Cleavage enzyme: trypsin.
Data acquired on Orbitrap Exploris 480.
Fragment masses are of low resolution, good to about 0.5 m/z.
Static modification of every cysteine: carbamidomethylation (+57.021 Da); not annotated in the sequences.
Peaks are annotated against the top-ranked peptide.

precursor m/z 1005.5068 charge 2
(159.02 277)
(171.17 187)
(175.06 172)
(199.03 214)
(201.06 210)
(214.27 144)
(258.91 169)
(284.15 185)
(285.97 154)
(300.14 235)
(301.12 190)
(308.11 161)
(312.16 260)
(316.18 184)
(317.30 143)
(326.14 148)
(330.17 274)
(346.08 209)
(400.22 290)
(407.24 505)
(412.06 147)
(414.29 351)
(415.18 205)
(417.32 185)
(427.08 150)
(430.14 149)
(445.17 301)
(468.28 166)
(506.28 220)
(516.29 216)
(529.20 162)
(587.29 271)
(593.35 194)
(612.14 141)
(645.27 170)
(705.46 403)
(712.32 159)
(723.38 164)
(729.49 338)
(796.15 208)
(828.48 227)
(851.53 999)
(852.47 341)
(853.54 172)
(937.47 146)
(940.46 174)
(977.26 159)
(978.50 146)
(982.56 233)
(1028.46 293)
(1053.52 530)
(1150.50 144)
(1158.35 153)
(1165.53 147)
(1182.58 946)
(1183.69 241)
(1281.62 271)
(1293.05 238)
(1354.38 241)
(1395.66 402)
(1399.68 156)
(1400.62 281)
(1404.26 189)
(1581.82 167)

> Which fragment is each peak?
Imm-W = 159.02, b2 = 171.17, b3 = 300.14, y3 = 407.24, y4 = 506.28, a5 = 587.29, b6-NH3 = 712.32, b6 = 729.49, b7 = 828.48, y7 = 851.53, y7+i = 852.47, b8-NH3 = 940.46, y8 = 982.56, b9 = 1028.46, y9 = 1053.52, y10 = 1182.58, y10+i = 1183.69, y11 = 1281.62, y12 = 1395.66, y13 = 1581.82

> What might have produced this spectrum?
* VAEEWNVEAMPTFVFIK 0.99

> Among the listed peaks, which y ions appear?
y3, y4, y7, y8, y9, y10, y11, y12 and y13.

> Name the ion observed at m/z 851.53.
m/z: 851.53 | Ion: y7 | Description: the last 7 residues (PTFVFIK), charge 1+